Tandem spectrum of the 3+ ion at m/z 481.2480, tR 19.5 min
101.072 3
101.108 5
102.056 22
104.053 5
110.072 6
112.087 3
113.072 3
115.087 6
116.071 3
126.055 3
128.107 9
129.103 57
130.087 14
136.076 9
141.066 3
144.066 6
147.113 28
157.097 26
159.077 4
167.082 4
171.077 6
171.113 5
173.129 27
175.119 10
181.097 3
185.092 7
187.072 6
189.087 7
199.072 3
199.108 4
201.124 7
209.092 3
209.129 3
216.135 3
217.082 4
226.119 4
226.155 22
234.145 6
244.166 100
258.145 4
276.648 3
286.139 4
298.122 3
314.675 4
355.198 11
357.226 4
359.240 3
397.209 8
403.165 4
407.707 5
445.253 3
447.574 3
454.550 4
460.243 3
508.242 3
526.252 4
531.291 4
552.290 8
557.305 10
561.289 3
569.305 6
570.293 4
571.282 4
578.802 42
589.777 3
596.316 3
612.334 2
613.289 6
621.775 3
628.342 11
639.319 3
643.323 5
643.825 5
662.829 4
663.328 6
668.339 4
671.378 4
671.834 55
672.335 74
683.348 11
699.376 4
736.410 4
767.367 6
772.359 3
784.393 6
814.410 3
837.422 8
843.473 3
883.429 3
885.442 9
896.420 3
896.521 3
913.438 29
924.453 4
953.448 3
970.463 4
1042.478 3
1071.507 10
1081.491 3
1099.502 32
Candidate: VGEPRVENTSEPK, probability 99%
Chemical formula: C60H100N18O23 | Error: +0.9 ppm | Organism: Sparus aurata | Neutral mass: 1440.722 Da | Residues the ladder does not order: P4-N8, S10-E11
Annotated peaks: 101.11 imm(K); 102.06 imm(E); 112.09 imm(R-NH3); 129.10 a_2; 130.09 y_1-NH3; 147.11 y_1; 157.10 b_2; 159.08 int. GE-CO; 171.08 int. TS-H2O; 187.07 int. GE; 189.09 int. TS; 199.07 int. SE-H2O; 217.08 int. SE; 226.16 y_2-H2O; 244.17 y_2; 258.15 a_3; 286.14 b_3; 355.20 y_3-H2O; 460.24 y_4; 561.29 y_5; 570.29 y_10-NH3²⁺; 578.80 y_10²⁺; 596.32 int. PRVEN; 643.32 y_11²⁺; 643.83 y_11²⁺ isotope; 662.83 y_12-H2O²⁺; 663.33 y_12-NH3²⁺; 671.83 y_12²⁺; 672.34 y_12²⁺ isotope

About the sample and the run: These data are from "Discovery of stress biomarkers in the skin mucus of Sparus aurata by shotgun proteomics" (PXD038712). Sample species: Sparus aurata. Conditions of this sample: material: skin mucus; treatment: hypoxia. Protease for the digest: trypsin. The instrument in this experiment was Q Exactive.